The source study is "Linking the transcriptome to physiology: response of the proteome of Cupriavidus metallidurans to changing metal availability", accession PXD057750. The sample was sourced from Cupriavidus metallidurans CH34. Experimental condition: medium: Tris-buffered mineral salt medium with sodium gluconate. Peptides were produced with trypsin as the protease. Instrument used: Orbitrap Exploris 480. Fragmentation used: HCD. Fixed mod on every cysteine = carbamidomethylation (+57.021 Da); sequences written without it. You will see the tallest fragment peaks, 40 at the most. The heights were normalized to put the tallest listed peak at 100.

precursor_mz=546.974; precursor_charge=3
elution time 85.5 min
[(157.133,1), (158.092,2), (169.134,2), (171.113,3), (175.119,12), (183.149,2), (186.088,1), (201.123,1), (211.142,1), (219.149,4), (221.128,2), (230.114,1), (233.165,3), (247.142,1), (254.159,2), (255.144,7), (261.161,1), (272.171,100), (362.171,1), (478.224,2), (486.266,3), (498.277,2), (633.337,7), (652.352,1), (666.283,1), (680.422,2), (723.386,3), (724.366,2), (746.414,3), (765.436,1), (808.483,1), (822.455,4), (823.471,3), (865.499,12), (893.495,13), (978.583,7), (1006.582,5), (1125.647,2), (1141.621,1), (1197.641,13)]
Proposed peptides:
  GLGNRPLGGALFVDPR (prob. 99%)
PTMs: none | Molecular formula: C73H119N23O20 | Calculated mass: 1637.9002 Da | Share of listed intensity explained: 84% | Bonds covered: 9 of 15 | Taxon: Cupriavidus metallidurans
Fragment ions:
[(157.133,1) "n/a", (158.092,2) "y1-NH3", (169.134,2) "n/a", (171.113,3) "b2", (175.119,12) "y1", (183.149,2) "internal PL-CO", (186.088,1) "internal GGA", (201.123,1) "n/a", (211.142,1) "internal PL", (219.149,4) "internal FV-CO", (221.128,2) "n/a", (230.114,1) "n/a", (233.165,3) "internal LF-CO", (247.142,1) "internal FV", (254.159,2) "y2-H2O", (255.144,7) "y2-NH3", (261.161,1) "internal LF", (272.171,100) "y2", (362.171,1) "internal FVD", (478.224,2) "n/a", (486.266,3) "y4", (498.277,2) "b5", (633.337,7) "y5", (652.352,1) "n/a", (666.283,1) "n/a", (680.422,2) "n/a", (723.386,3) "n/a", (724.366,2) "n/a", (746.414,3) "y6", (765.436,1) "b8", (808.483,1) "n/a", (822.455,4) "b9", (823.471,3) "n/a", (865.499,12) "a10", (893.495,13) "b10", (978.583,7) "a11", (1006.582,5) "b11", (1125.647,2) "n/a", (1141.621,1) "n/a", (1197.641,13) "n/a"]